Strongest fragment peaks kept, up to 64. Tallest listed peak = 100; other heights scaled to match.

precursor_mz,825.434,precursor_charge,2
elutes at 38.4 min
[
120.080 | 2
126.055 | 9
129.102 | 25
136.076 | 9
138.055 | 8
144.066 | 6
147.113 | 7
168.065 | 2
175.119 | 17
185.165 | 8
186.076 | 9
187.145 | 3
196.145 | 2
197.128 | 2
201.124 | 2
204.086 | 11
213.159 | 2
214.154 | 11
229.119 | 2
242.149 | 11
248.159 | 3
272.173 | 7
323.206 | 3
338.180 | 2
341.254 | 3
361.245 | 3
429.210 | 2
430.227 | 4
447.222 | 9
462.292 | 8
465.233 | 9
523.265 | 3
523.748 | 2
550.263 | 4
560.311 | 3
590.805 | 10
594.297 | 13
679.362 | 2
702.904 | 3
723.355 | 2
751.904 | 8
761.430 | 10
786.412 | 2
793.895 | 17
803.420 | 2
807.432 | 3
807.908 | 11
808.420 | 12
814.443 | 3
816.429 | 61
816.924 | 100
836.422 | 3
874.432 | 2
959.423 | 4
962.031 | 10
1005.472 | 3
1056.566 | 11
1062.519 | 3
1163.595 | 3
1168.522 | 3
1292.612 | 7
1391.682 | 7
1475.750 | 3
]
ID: QIVETSRLEAANYR, probability 99%
Modified residues: none; Chemical formula: C70H116N22O24; Share of listed intensity explained: 56%; Backbone bonds with an ion: 8 of 13
Peak assignments: 175.119: y1 | 338.180: y2 | 523.265: y4 | 594.297: y5 | 723.355: y6 | 836.422: y7 | 590.805: y10(2+) | 242.149: b2 | 814.443: b7 | 1056.566: b9 | 1475.750: b13 | 1062.519: y9-NH3 | 1163.595: y10-NH3 | 1292.612: y11-NH3 | 1391.682: y12-NH3 | 323.206: b3-H2O | 214.154: a2 | 816.429: prec-H2O(2+) | 816.924: prec-NH3(2+) | 185.165: IV-CO internal | 201.124: VE-CO internal | 213.159: IV internal | 229.119: VE internal | 136.076: Imm-Y

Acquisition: The sample derives from Nasonia vitripennis. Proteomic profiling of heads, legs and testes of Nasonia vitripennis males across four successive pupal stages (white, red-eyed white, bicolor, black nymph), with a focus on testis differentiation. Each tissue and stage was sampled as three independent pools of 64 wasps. Protease for the digest: trypsin. The instrument was Q Exactive HF.